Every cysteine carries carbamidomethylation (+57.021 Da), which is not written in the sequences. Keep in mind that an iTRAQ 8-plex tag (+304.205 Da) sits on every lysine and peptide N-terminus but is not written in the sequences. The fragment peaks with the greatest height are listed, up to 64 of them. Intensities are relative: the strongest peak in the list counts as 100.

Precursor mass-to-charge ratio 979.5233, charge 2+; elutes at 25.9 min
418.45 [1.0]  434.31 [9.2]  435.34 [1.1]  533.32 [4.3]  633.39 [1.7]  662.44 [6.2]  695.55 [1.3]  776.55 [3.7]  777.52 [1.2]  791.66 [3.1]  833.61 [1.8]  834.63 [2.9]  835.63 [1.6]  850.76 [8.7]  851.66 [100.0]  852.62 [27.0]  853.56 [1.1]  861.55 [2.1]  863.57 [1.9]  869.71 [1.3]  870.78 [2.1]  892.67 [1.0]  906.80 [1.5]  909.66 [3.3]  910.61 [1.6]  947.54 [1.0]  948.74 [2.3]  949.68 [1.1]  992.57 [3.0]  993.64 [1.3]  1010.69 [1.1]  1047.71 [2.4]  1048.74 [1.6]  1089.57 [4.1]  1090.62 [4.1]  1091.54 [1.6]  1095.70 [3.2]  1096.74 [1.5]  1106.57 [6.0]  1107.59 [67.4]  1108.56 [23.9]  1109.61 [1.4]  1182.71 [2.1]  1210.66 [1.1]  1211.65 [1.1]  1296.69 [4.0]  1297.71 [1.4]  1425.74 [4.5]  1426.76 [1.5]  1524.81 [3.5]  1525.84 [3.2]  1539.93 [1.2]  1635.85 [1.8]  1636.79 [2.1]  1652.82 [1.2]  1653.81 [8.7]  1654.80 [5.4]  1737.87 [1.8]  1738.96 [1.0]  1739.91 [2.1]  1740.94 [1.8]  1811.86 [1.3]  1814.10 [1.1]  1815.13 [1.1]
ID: EVENSEDPKFR (prob. 0.99)
Modified residues: only the fixed ones | Molecular formula: C71[13C]14H136N22[15N]2O28 | Precursor mass error: -2.3 ppm | Matched intensity: 77%
Peak labels:
851.66 → y4
1095.70 → y6
1182.71 → y7
1296.69 → y8
1425.74 → y9
1524.81 → y10
434.31 → b1
533.32 → b2
662.44 → b3
776.55 → b4
992.57 → b6
1107.59 → b7
1636.79 → b9
834.63 → y4-NH3
948.74 → y5-H2O
1089.57 → b7-H2O
435.34 → b1 M+1
777.52 → b4 M+1
835.63 → y4-NH3 M+1
852.62 → y4 M+1
993.64 → b6 M+1
1096.74 → y6 M+1
1108.56 → b7 M+1
1297.71 → y8 M+1
1426.76 → y9 M+1
1525.84 → y10 M+1

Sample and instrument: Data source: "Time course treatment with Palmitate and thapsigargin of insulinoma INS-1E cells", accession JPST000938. Species: Rattus rattus. Sample details: material: INS-1E insulinoma cells; strain: INS-1E. Proteins were digested with trypsin. Mass spectrometer LTQ Orbitrap Velos, fragmentation CID. The fragment scans are low resolution (about ±0.5 m/z).